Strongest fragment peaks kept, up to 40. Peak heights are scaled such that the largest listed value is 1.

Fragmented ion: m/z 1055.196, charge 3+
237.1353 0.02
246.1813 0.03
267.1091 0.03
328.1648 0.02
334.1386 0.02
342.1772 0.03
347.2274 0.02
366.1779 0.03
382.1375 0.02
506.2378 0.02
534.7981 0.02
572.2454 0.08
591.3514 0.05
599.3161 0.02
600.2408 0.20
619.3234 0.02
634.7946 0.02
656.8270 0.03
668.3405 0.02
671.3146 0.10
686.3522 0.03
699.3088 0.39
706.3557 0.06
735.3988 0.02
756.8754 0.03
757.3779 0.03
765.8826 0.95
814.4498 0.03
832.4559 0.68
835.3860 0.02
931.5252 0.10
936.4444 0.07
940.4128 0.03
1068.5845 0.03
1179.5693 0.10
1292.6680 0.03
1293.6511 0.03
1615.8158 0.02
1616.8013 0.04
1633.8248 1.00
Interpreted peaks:
| m/z | ion |
|---|---|
| 506.2378 | y4 |
| 619.3234 | y5 +L |
| 706.3557 | y6 +S |
| 936.4444 | y8 +TE |
| 1179.5693 | y11 +GSV |
| 1633.8248 | y15 |
| 1615.8158 | y15-H2O |
| 1616.8013 | y15-NH3 |
| 757.3779 | b13-NH3²⁺ |
| 342.1772 | internal-VNQ |
Call: AVNEKSC[Carbamidomethyl]NC[Carbamidomethyl]LLLKVNQIGSVTESLQAC[Carbamidomethyl]K, 90%
Mods: carbamidomethylation on C7, carbamidomethylation on C9 and carbamidomethylation on C27; Elemental formula: C131H227N39O45S3; Share of listed intensity explained: 31%; Backbone bonds with an ion: 6 of 27; Protein's organism: Homo sapiens; Precursor neutral mass: 3162.566 Da

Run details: This sample is of Homo sapiens origin. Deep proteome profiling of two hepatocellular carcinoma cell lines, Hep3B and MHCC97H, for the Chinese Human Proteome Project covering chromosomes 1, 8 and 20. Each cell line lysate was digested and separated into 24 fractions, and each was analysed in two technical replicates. Sample conditions: run type: fraction series; strain: MHCC97H; material: cells; health: hepatocellular carcinoma; method: Q Exactive, data-dependent LC-MS/MS; fraction: fraction 6. Fragmentation method: HCD.